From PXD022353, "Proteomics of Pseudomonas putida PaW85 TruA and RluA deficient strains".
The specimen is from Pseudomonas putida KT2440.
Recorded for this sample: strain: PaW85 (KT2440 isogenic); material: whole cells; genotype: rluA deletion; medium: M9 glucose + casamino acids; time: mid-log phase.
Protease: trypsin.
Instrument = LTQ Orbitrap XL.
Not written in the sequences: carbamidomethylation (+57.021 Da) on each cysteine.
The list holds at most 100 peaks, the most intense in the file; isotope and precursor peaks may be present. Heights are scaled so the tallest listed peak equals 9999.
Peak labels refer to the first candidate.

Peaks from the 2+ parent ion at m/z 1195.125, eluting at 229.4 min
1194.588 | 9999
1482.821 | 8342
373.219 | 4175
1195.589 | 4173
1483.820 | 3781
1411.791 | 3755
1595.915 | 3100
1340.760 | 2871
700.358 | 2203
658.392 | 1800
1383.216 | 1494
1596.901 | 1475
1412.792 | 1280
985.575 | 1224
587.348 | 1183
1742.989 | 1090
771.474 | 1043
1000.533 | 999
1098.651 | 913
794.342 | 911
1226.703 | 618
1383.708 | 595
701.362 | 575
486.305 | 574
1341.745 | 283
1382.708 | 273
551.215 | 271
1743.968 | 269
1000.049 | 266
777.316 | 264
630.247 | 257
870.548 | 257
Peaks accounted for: [(1482.821, "y14"), (373.219, "y3"), (1483.820, "y14 isotope"), (1411.791, "y13"), (1595.915, "y15"), (1340.760, "y12"), (658.392, "y6"), (1412.792, "y13 isotope"), (985.575, "y9"), (587.348, "y5"), (1742.989, "y16"), (771.474, "y7"), (1098.651, "y10"), (794.342, "b8"), (1226.703, "y11"), (486.305, "y4"), (777.316, "b8-NH3"), (630.247, "b7-NH3"), (870.548, "y8")]
Top hit: AAAFDGNFIAANQIDVLATLPTR (prob. 99%)
PTMs: none
Chemical formula: C107H169N29O33
Monoisotopic mass: 2388.2438 Da
Organism: Pseudomonas putida
Residues whose order the peaks leave open: A1-N7, P21-R23